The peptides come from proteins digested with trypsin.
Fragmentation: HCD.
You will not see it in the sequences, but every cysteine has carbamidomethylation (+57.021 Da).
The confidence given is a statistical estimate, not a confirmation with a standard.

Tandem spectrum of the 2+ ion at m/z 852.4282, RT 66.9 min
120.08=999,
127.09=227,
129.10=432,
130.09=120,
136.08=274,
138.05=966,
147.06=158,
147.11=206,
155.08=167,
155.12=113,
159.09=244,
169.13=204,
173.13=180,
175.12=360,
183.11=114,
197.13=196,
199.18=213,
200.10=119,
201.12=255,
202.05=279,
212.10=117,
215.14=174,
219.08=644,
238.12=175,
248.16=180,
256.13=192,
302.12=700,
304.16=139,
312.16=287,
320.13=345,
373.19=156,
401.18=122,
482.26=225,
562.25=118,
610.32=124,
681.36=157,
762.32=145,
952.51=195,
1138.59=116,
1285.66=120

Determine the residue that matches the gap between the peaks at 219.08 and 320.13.
A difference of 101.05 is observed; it matches threonine (T), residue mass 101.05.

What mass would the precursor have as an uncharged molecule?
In daltons, 1702.842, from (m/z − 1.00728) × 2.

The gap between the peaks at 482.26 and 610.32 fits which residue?
The residue mass of glutamine (Q) is 128.06, which matches the gap of 128.06.

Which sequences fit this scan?
AM(ox)TVFWSALAQSFTK
Confidence: secure

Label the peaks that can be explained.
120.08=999 [imm. F],
127.09=227 [?],
129.10=432 [y(1)-H2O],
130.09=120 [y(1)-NH3],
136.08=274 [?],
138.05=966 [?],
147.06=158 [?],
147.11=206 [y(1)],
155.08=167 [b(2)-CH4SO],
155.12=113 [?],
159.09=244 [imm. W],
169.13=204 [?],
173.13=180 [internal-TV-CO],
175.12=360 [?],
183.11=114 [internal-TV-H2O],
197.13=196 [?],
199.18=213 [?],
200.10=119 [internal-AQ],
201.12=255 [internal-TV],
202.05=279 [?],
212.10=117 [?],
215.14=174 [?],
219.08=644 [b(2)],
238.12=175 [?],
248.16=180 [y(2)],
256.13=192 [b(3)-CH4SO],
302.12=700 [b(3)-H2O],
304.16=139 [?],
312.16=287 [?],
320.13=345 [b(3)],
373.19=156 [?],
401.18=122 [b(4)-H2O],
482.26=225 [y(4)],
562.25=118 [?],
610.32=124 [y(5)],
681.36=157 [y(6)],
762.32=145 [?],
952.51=195 [y(9)],
1138.59=116 [y(10)],
1285.66=120 [y(11)]

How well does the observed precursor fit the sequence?
The calculated m/z comes out at 852.4267, for an error of +1.7 ppm.

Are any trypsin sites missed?
It has none.

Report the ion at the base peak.
The annotation at m/z 120.08 is imm. F, which stands for the immonium ion of phenylalanine.

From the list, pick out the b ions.
b2 and b3.